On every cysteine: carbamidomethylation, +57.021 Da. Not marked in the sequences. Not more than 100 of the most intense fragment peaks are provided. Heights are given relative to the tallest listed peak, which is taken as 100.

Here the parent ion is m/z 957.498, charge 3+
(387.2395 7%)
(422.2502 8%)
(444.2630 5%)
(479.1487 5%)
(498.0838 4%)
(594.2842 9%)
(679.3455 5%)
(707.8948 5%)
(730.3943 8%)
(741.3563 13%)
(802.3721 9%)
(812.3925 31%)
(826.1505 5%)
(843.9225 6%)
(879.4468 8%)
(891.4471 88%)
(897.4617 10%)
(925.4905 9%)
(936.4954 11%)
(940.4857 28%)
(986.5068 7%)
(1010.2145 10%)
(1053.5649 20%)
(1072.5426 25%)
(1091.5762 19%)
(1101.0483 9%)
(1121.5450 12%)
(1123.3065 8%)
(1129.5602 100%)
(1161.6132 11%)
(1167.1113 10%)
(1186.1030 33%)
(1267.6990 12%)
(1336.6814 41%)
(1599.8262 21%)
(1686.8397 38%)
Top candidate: VVPGFLGGSADLASSNMTLLKAFGDFQK
Estimated confidence: 99%
Other contenders: none close
Modifications: none
Elemental formula: C130H204N32O39S
Calculated mass: 2869.4684 Da
Matched intensity: 74%
Cleavages seen: 14 of 27
Observed mass: 2869.472 Da
Explained peaks: 594.28 is y5, 741.36 is y6, 812.39 is y7, 843.92 is y15++, 879.45 is y16++, 891.45 is y26+++, 940.49 is y8, 1053.56 is y9, 1072.54 is y20++, 1101.05 is y21++, 1129.56 is y22++, 1186.10 is y23++, 1267.70 is y11, 1336.68 is y26++, 1599.83 is y14, 1686.84 is y15

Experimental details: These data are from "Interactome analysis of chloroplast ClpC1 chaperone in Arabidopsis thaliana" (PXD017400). Organism of origin: Arabidopsis thaliana. The sample: material: rosette leaf, StrepTactin affinity eluate. Enzyme: trypsin. The spectra were recorded on Q Exactive.